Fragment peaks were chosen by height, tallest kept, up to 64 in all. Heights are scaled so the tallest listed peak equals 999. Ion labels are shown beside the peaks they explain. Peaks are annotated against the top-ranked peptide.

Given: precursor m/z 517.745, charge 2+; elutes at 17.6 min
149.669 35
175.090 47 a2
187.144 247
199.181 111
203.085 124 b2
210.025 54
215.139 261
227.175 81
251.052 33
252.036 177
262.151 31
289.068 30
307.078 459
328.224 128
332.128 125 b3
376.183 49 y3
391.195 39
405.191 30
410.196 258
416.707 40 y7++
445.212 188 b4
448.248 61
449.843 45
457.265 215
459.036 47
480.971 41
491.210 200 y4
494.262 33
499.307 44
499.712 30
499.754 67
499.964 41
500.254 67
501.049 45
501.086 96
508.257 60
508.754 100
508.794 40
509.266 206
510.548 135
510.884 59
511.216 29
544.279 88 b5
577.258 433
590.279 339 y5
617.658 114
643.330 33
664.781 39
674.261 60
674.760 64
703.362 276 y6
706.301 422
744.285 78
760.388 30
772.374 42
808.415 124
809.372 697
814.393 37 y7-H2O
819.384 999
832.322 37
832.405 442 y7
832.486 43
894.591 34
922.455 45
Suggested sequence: AMEIVDNDK, probability 99%
Monoisotopic mass: 1033.4750 Da
Intensity explained: 23%
Bonds covered: 5 of 8
Source protein: Carbamoyl phosphate synthase large chain (carB, P63739)
Organism: Staphylococcus aureus
Order taken from the database: A1-M2, N7-K9

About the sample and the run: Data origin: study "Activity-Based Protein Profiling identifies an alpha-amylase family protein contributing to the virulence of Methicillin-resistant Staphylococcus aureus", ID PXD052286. The material is from Staphylococcus aureus. Conditions of this sample: strain: USA300 JE2; material: cells; medium: tryptic soy agar with 100 mM MgCl2; time: 24 h growth; extract: streptavidin enrichment of probe-labelled proteins. The enzyme used for digestion was trypsin. The instrument was LTQ Orbitrap, and the fragmentation method was CID.